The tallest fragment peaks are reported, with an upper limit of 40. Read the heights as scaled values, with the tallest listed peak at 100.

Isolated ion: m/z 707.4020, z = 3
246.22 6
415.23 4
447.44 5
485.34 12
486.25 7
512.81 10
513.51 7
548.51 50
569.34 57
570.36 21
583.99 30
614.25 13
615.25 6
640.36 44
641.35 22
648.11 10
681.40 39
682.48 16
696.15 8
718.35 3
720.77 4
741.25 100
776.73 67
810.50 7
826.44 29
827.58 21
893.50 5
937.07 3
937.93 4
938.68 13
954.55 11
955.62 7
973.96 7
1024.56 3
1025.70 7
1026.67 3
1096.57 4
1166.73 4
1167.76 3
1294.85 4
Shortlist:
1) (+229.16)-VGVPVPDMAAQWAPLLAR: secure, 99%
Formula: C95[13C]4H159N24[15N]O24S
Precursor error: +1.3 ppm
Intensity explained: 87%
Protein: Dead deah box helicase (PAPYR_3135, A0ABQ8UQE9)
Protein positions: 2017-2034
Residues the ladder does not order: V1-V3, P4-V5, P6-D7, P14-L16
Fragment annotation:
246.22 6 y2
415.23 4 unknown
447.44 5 unknown
485.34 12 b3
486.25 7 unknown
512.81 10 unknown
513.51 7 y9++
548.51 50 b9++
569.34 57 y5
570.36 21 y5 iso1
583.99 30 b10++
614.25 13 y11++
615.25 6 unknown
640.36 44 y6
641.35 22 y6 iso1
648.11 10 b11++
681.40 39 b5
682.48 16 b5 iso1
696.15 8 unknown
718.35 3 unknown
720.77 4 unknown
741.25 100 b12++
776.73 67 b13++
810.50 7 unknown
826.44 29 y7
827.58 21 unknown
893.50 5 b7
937.07 3 unknown
937.93 4 b16++
938.68 13 unknown
954.55 11 y8
955.62 7 y8 iso1
973.96 7 b17++
1024.56 3 b8
1025.70 7 y9
1026.67 3 y9 iso1
1096.57 4 y10
1166.73 4 b10
1167.76 3 b10 iso1
1294.85 4 b11

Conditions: The sample derives from Paratrimastix pyriformis. Experimental condition: material: cells; tmt channels: differential centrifugation subcellular fractions (LOPIT). The proteins underwent trypsin digestion. The peptide ions were fragmented by CID; the mass spectrometer was Orbitrap Fusion. Fragments were measured at unit resolution, so match them within 0.5 m/z.